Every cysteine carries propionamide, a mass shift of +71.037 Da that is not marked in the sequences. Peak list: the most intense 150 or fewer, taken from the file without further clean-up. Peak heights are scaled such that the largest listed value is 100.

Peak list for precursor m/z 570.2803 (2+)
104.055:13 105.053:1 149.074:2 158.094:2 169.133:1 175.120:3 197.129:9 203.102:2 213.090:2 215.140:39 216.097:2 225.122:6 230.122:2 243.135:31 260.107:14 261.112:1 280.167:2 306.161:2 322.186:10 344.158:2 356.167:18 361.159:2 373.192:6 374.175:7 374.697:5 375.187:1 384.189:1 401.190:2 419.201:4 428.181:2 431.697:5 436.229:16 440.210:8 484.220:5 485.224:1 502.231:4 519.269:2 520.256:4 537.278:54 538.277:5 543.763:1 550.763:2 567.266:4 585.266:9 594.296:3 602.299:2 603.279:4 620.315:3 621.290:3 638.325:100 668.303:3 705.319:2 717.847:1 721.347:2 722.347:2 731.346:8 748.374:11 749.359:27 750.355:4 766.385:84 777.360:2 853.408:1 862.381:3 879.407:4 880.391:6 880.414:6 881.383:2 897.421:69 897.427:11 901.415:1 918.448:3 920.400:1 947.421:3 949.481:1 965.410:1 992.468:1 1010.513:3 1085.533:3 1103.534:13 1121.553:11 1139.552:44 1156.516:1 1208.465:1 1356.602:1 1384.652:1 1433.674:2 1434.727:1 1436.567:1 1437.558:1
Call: ELMQTTNFR - high
Modifications: none; Error: +1.7 ppm; Backbone bonds with an ion: 8 of 8; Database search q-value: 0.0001
Annotation:
175.120  y1
322.186  y2
436.229  y3
537.278  y4
638.325  y5
766.385  y6
897.427  y7
1010.513  y8
243.135  b2
374.175  b3
502.231  b4
603.279  b5
158.094  y1-NH3
419.201  y3-NH3
519.269  y4-H2O
520.256  y4-NH3
620.315  y5-H2O
621.290  y5-NH3
748.374  y6-H2O
749.359  y6-NH3
374.697  y6-H2O++
375.187  y6-NH3++
879.407  y7-H2O
880.391  y7-NH3
440.210  y7-H2O++
225.122  b2-H2O
356.167  b3-H2O
484.220  b4-H2O
585.266  b5-H2O
947.421  b8-H2O
215.140  a2
1139.552  precursor
203.102  int. TT
216.097  int. TN
260.107  int. MQ
373.192  int. LMQ
104.055  M immonium
261.112  int. MQ M+1
485.224  b4-H2O M+1
538.277  y4 M+1
750.355  y6-NH3 M+1

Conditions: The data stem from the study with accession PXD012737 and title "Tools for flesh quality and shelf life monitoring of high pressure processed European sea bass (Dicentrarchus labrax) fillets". The biological source of the sample is Dicentrarchus labrax. Digest: trypsin. Instrument for these spectra: TripleTOF 5600.